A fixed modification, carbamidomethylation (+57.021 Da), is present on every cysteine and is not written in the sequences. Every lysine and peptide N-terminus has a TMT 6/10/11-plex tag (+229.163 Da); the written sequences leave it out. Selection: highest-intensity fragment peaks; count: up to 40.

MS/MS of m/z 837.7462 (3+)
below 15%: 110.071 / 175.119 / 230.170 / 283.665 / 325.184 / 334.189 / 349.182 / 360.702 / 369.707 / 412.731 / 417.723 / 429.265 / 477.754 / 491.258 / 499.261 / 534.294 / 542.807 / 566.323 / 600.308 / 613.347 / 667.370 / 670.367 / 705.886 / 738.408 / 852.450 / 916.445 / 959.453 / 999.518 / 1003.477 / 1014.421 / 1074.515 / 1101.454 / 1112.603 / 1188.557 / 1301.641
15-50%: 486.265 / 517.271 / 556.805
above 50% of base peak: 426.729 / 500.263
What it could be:
1) GAAHTANFLLNASGGTTT[Phospho]PASSR (confidence 95%)
Formula: C100[13C]4H169N31[15N]O38P
Calculated monoisotopic mass: 2510.2118 Da
Error: +2.0 ppm
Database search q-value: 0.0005
Organism: Danio rerio
Measured neutral mass: 2510.217 Da
Labelled peaks: immonium H (110.071), y1 (175.119), whole tag (230.170), b4++ (283.665), b5-H2O++ (325.184), b5++ (334.189), y3 (349.182), b6-H2O++ (360.702), b6++ (369.707), b7-H2O++ (417.723), b7++ (426.729), b3 (429.265), b8-H2O++ (491.258), y5-H2O (499.261), b8++ (500.263), y5 (517.271), b9++ (556.805), b4 (566.323), y6-H3PO4 (600.308), b10++ (613.347), b5 (667.370), b11++ (670.367), b12++ (705.886), b6 (738.408), b7 (852.450), y10-H3PO4 (916.445), b8 (999.518), y11-H3PO4 (1003.477), y10 (1014.421), y12-H3PO4 (1074.515), y11 (1101.454), b9 (1112.603), y13-H3PO4 (1188.557), y14-H3PO4 (1301.641)

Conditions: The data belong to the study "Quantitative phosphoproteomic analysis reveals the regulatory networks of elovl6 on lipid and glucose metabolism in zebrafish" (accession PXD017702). Sample from Danio rerio. The sample was digested using trypsin. The fragmentation method was HCD, and the measurements were made on Q Exactive Plus.